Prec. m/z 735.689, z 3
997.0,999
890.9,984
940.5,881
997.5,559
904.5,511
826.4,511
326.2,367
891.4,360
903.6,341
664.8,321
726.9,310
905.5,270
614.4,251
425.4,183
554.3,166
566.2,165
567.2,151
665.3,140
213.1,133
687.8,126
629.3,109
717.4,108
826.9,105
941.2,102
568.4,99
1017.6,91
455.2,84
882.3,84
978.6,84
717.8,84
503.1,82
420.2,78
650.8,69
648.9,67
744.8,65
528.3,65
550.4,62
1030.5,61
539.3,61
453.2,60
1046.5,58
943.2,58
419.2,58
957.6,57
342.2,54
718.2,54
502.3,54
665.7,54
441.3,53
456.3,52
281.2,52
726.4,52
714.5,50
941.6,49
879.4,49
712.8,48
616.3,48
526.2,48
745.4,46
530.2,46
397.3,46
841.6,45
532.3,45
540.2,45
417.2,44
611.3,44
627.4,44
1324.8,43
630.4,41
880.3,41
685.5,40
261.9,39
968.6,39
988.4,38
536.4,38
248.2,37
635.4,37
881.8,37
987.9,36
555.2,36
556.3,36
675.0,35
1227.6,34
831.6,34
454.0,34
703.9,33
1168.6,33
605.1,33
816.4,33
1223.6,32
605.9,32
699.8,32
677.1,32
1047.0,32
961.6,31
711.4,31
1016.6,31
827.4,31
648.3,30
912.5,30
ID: IVLVEYNM(+15.99)PNHPSGVGGYDK
ID confidence: high, 99%
Modified residues: oxidation on M8
Chemical formula: C98H149N25O31S
Calculated mass: 2204.0572 Da
Share of listed intensity explained: 46%
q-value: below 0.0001
Organism: Prymnesium parvum
Precursor neutral mass: 2204.045 Da
Order not fixed by the main ion series: P12-V15, G16-K20
Annotated peaks: 539.3 (y5), 879.4 (y9), 1016.6 (y10), 566.2 (y11 2+), 1227.6 (y12), 614.4 (y12 2+), 687.8 (y13 2+), 826.4 (y15 2+), 940.5 (y17 2+), 997.0 (y18 2+), 665.3 (y18 3+), 1046.5 (y19 2+), 213.1 (b2), 326.2 (b3), 425.4 (b4), 554.3 (b5), 717.4 (b6), 831.6 (b7), 978.6 (b8), 536.4 (b5-H2O), 890.9 (y16 2+ or b17 2+), 555.2 (b5 isotope)

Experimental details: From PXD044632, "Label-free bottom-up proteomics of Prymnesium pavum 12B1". The sample was prepared from Prymnesium parvum. Recorded for this sample: strain: 12B1; material: lyophilized cell pellet; extract: tryptic peptides (urea/SDS lysate). Proteolytic enzyme: trypsin. Run on Orbitrap Fusion, fragmented with CID. Expect fragment mass errors of up to 0.5 m/z.